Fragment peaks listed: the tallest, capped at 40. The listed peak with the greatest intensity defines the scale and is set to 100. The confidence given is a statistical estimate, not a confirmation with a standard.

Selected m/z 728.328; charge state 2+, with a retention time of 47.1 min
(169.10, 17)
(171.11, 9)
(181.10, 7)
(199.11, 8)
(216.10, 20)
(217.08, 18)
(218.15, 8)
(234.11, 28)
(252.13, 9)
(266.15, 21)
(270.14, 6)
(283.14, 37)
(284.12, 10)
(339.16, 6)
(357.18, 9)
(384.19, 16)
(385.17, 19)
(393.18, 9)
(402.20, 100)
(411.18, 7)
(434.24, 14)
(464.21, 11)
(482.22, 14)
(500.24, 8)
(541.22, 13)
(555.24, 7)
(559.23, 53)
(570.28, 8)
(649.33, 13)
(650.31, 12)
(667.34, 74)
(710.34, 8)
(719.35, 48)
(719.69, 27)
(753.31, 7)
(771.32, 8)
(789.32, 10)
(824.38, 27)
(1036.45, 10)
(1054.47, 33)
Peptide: ETPTASSDPPAPANT
Certainty: highly likely
Monoisotopic mass: 1454.6525 Da
Backbone bonds with an ion: 5 of 14
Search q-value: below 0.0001
Protein match: ATP-dependent Clp protease proteolytic subunit (Clpp, G3HCK3)
Protein positions: 258-272
Species: Cricetulus griseus
Order not shown by the fragments: E1-A5, S6-D8, P10-A11, P12-A13, N14-T15
Assignments: y2 = 234.11; y4 = 402.20; y6 = 570.28; y7 = 667.34; b5 = 500.24; b8 = 789.32; b11 = 1054.47; y2-H2O = 216.10; y2-NH3 = 217.08; y4-H2O = 384.19; y4-NH3 = 385.17; y7-H2O = 649.33; y7-NH3 = 650.31; b4-H2O = 411.18; b5-H2O = 482.22; b8-H2O = 771.32; b11-H2O = 1036.45; int. PA = 169.10; int. TP-CO = 171.11; int. TP-H2O = 181.10; int. TP = 199.11; int. PTA-H2O = 252.13; int. PPA = 266.15; int. PTA = 270.14; int. PAN = 283.14; int. PTAS = 357.18; int. PPAPA = 434.24; int. PTASSD = 559.23

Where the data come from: The biological material was derived from Cricetulus griseus. Experimental condition: strain: CHO-K1 (monoclonal antibody producing); material: cells; medium: SFM-II; treatment: temperature shift to 31 °C. The proteins had been digested by trypsin. Which instrument and fragmentation? Orbitrap Eclipse and HCD.